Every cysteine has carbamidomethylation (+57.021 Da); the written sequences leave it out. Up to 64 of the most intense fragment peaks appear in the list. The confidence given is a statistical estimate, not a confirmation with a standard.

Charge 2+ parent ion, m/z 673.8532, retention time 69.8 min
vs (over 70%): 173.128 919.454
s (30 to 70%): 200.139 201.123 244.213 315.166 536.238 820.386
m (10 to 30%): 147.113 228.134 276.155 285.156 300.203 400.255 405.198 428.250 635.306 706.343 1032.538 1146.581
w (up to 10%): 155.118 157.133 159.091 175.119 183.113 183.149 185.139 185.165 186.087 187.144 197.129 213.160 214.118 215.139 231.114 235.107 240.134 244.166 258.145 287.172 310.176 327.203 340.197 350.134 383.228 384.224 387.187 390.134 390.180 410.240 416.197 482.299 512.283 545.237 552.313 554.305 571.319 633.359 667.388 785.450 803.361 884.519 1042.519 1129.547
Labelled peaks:
- y1, 147.113
- a2, 173.128
- b2-H2O, 183.113
- internal-IV-CO, 185.165
- internal-NA, 186.087
- internal-LN-CO, 200.139
- b2, 201.123
- internal-IV, 213.160
- internal-VN, 214.118
- internal-LN, 228.134
- internal-VM, 231.114
- y2-H2O, 258.145
- y2, 276.155
- internal-VNA, 285.156
- a3, 287.172
- b3, 315.166
- internal-NIV, 327.203
- internal-VNAV, 384.224
- y3-H2O, 387.187
- internal-MEE, 390.134
- a4, 400.255
- y3, 405.198
- b4-H2O, 410.240
- internal-NAVM, 416.197
- b4, 428.250
- y4, 536.238
- y5, 635.306
- y6, 706.343
- y7-NH3, 803.361
- y7, 820.386
- y8, 919.454
- y9, 1032.538
- y10-NH3, 1129.547
- y10, 1146.581
Proposed peptides:
  SLNIVNAVMEEK (99%)
Mods: none
Calculated monoisotopic mass: 1345.6912 Da
Precursor mass error: +0.5 ppm
Share of listed intensity explained: 79%
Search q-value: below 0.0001
Source protein: WD domain containing protein (EHI_103410, A0A8U0WQ03)
Location: 551-562
Likely also present: FSDIVTIGEIPR/2 at m/z 673.87, with y1 175.119, b2 235.107, b3 350.134, y5 571.319, y7 785.450, y8 884.519

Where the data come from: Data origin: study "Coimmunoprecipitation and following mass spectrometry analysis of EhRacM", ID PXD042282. organism=Entamoeba histolytica HM-1:IMSS. Experimental condition: strain: HM-1:IMSS; material: trophozoites; genotype: empty vector (pEhEx-HA mock); treatment: DSP crosslinking; medium: BIS medium; extract: anti-HA co-immunoprecipitation eluate. Digested with trypsin. The peptides were measured on Orbitrap Fusion Lumos.